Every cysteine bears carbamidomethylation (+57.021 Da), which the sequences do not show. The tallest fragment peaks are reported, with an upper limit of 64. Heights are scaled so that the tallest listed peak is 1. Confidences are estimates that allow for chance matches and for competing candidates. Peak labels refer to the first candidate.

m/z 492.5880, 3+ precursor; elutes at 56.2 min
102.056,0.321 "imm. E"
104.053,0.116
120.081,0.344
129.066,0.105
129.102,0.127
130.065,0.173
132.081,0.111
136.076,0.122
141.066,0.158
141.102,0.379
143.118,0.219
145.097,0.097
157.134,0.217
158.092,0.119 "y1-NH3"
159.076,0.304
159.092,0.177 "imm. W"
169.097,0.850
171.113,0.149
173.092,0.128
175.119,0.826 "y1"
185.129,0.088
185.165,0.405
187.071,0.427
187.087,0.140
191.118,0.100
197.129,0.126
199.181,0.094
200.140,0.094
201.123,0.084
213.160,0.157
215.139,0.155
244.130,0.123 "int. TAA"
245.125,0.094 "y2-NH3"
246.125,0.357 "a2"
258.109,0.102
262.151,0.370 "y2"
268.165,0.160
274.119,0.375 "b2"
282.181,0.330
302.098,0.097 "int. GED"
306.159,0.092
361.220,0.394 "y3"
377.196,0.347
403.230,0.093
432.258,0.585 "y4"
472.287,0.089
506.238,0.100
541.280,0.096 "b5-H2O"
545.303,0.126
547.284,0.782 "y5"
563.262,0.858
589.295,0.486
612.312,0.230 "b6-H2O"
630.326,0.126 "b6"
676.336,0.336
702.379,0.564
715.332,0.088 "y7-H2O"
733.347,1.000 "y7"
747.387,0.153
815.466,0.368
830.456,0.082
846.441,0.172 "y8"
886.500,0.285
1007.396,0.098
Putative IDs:
1. SWLTAALGEDAVSR (confident, 99%)
PTMs: none; Elemental formula: C64H102N18O22; Error: +0.4 ppm; Taxon: Frankia alni; Order not shown by the fragments: S1-W2, L3-A6, G8-E9

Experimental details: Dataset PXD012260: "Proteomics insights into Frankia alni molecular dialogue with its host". Source species: Frankia alni ACN14a. The sample: strain: ACN14a. Proteolysis was carried out with trypsin. Measured on Q Exactive.